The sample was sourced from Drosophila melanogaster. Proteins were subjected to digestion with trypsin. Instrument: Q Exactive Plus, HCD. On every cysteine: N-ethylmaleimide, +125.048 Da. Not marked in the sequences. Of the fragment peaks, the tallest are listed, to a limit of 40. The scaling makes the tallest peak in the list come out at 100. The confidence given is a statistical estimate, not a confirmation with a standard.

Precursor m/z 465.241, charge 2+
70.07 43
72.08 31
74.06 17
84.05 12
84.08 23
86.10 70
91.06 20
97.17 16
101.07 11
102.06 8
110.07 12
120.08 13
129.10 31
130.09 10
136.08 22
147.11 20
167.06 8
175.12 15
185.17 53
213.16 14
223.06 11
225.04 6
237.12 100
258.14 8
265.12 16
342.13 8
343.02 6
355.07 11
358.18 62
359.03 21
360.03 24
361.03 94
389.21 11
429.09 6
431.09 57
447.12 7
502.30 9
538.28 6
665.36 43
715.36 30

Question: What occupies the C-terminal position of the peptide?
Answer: Lysine [K].

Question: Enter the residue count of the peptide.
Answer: 7 residues in total.

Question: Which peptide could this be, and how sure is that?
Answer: TYYLNQK
Assignment confidence: almost certain, 99%
Other candidates: none close

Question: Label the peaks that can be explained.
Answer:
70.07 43 ?
72.08 31 ?
74.06 17 a1
84.05 12 immonium Q-17
84.08 23 immonium K-17
86.10 70 immonium L/I
91.06 20 ?
97.17 16 ?
101.07 11 immonium Q
102.06 8 ?
110.07 12 ?
120.08 13 ?
129.10 31 y1-18
130.09 10 y1-17
136.08 22 immonium Y
147.11 20 y1
167.06 8 ?
175.12 15 ?
185.17 53 ?
213.16 14 ?
223.06 11 ?
225.04 6 ?
237.12 100 a2
258.14 8 y2-17
265.12 16 b2
342.13 8 ?
343.02 6 ?
355.07 11 ?
358.18 62 ?
359.03 21 ?
360.03 24 ?
361.03 94 ?
389.21 11 y3
429.09 6 ?
431.09 57 ?
447.12 7 ?
502.30 9 y4
538.28 6 ?
665.36 43 y5
715.36 30 ?

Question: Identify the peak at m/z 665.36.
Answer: m/z 665.36 is y5: the last 5 residues (YLNQK), charge 1+.

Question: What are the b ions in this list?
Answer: b2.

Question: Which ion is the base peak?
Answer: The peak at m/z 237.12 comes from a2, that is, the first 2 residues (TY), charge 1+, minus CO.

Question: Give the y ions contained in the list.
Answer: y1, y3, y4 and y5.